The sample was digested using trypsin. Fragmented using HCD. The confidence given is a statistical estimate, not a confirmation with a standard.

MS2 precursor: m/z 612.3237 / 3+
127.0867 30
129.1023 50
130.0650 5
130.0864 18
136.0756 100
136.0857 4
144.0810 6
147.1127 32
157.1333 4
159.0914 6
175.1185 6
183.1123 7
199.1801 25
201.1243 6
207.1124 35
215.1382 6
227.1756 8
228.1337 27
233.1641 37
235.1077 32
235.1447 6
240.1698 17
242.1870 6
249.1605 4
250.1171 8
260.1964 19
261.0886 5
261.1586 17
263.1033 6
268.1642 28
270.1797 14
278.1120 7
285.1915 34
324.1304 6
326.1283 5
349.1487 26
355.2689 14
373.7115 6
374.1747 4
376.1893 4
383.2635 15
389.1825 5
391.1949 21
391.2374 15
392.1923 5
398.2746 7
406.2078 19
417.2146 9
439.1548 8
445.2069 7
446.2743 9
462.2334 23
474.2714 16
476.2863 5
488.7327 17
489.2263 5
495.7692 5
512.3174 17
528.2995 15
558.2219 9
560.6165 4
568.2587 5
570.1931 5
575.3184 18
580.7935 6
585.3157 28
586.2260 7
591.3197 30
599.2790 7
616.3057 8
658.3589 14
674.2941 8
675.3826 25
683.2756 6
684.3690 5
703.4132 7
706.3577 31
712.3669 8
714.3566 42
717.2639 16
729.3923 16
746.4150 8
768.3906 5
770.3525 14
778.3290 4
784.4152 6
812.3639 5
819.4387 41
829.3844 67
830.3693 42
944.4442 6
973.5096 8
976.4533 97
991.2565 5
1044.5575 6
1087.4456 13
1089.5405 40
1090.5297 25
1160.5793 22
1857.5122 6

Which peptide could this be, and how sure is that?
(+43.01)-LKLNYAIFDEGHMLK, probability 0.99

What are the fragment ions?
147.1127 (y1) | 260.1964 (y2) | 391.2374 (y3) | 528.2995 (y4) | 585.3157 (y5) | 714.3566 (y6) | 829.3844 (y7) | 976.4533 (y8) | 488.7327 (y8++) | 1089.5405 (y9) | 1160.5793 (y10) | 580.7935 (y10++) | 285.1915 (b2) | 398.2746 (b3) | 512.3174 (b4) | 675.3826 (b5) | 746.4150 (b6) | 373.7115 (b6++) | 130.0864 (y1-NH3) | 242.1870 (y2-H2O) | 812.3639 (y7-NH3) | 268.1642 (b2-NH3) | 658.3589 (b5-NH3) | 729.3923 (b6-NH3) | 129.1023 (a1) | 207.1124 (internal-YA-CO) | 228.1337 (internal-LN) | 233.1641 (internal-IF-CO) | 235.1077 (internal-YA) | 250.1171 (internal-NY-CO) | 261.1586 (internal-IF) | 263.1033 (internal-FD) | 278.1120 (internal-NY) | 324.1304 (internal-EGH) | 326.1283 (internal-GHM) | 349.1487 (internal-NYA) | 391.1949 (internal-LNY) | 439.1548 (internal-DEGH) | 462.2334 (internal-LNYA) | 136.0756 (immonium Y)